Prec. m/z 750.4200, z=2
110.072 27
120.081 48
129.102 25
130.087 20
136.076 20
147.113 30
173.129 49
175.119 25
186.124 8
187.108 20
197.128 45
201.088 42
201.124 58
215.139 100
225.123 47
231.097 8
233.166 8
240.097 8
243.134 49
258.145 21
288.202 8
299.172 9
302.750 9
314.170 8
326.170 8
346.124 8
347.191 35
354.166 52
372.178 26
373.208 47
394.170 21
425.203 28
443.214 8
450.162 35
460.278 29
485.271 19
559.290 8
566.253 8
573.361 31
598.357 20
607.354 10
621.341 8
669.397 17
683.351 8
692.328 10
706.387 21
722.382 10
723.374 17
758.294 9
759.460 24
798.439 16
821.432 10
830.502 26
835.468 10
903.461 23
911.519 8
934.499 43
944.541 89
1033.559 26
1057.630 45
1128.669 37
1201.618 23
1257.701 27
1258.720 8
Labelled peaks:
  147.113 y1 +K
  347.191 y3 +AE
  460.278 y4 +L
  573.361 y5 +L
  759.460 y6 +K(cm)
  830.502 y7 +A
  944.541 y8 +N
  1057.630 y9 +L
  1128.669 y10 +A
  1257.701 y11 +E
  243.134 b2 +EL
  372.178 b3 +E
  443.214 b4 +A
  129.102 y1-H2O
  130.087 y1-NH3
  258.145 y2-H2O
  225.123 b2-H2O
  354.166 b3-H2O
  425.203 b4-H2O
  723.374 b7-H2O
  215.139 a2
  201.088 int EA
  299.172 int ALN
  314.170 int LEA
  485.271 int LNAK(cm)
Sequence: ELEALNAK(cm)LLAEK - likely, 75% or something unlisted - unlikely, 25%
Observed mass: 1498.825 Da

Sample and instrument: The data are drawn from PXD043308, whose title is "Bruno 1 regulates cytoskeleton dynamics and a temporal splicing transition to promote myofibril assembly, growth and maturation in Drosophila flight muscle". The sample comes from Drosophila melanogaster. Recorded for this sample: material: flight muscle. Proteins were cut into peptides with trypsin. Fragmentation was carried out by HCD, with Q Exactive HF as the instrument.